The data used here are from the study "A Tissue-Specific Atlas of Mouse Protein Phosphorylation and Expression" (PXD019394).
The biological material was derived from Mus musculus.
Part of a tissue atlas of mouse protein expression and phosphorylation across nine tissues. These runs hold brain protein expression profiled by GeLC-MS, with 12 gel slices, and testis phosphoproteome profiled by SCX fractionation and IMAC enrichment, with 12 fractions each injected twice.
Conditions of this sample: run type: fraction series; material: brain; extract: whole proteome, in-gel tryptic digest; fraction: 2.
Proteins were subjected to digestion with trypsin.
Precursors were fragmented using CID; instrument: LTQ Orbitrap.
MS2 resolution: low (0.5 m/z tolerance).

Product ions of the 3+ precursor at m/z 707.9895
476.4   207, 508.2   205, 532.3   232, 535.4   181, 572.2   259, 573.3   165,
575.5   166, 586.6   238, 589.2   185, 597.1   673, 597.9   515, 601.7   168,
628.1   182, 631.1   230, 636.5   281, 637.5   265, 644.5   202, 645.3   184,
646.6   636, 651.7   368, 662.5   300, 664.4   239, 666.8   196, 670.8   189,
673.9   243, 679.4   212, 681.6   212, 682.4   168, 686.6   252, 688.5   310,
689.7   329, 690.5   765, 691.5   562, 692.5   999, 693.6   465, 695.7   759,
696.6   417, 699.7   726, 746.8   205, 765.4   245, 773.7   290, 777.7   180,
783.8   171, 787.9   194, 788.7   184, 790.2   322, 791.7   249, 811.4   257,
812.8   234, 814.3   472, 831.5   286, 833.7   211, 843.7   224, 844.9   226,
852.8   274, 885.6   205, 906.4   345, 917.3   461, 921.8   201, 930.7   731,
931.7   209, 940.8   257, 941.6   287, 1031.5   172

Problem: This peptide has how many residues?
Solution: 17 residues.

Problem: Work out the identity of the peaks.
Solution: 532.3 y4 | 692.5 y5 | 791.7 y6 | 906.4 y7 | 597.1 y10^2+ | 646.6 y11^2+ | 940.8 y15^2+ | 831.5 b6 | 930.7 b7 | 1031.5 b8 | 917.3 b15^2+ | 693.6 y5 iso1 | 931.7 b7 iso1

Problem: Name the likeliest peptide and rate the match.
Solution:
* EIWEC[Carbamidomethyl]LVTGQDVC[Carbamidomethyl]ELDR - 95%

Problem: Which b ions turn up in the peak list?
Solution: b6, b7, b8 and b15.

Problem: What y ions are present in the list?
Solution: y4, y5, y6, y7, y10, y11 and y15.